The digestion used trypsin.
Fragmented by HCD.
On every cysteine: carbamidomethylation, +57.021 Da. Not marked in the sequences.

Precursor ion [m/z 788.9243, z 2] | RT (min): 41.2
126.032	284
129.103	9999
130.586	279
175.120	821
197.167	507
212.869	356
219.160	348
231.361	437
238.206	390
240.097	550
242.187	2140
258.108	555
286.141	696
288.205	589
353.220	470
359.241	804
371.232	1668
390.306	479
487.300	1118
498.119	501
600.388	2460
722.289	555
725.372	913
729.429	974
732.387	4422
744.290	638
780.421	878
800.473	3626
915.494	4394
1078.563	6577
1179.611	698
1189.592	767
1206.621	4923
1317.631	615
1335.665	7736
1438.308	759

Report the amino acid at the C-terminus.
Arginine [R].

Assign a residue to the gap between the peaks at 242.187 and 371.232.
The gap equals 129.045 and corresponds to glutamate (E), which has a residue mass of 129.043.

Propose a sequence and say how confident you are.
LKEQYDAELQALR (confident)

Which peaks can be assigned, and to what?
175.120 (y1) | 242.187 (b2) | 258.108 (internal EQ) | 288.205 (y2) | 353.220 (b3-H2O) | 359.241 (y3) | 371.232 (b3) | 487.300 (y4) | 600.388 (y5) | 729.429 (y6) | 732.387 (y12 2+) | 780.421 (precursor-NH3 2+) | 800.473 (y7) | 915.494 (y8) | 1078.563 (y9) | 1189.592 (y10-NH3) | 1206.621 (y10) | 1335.665 (y11)

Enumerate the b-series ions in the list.
b2 and b3.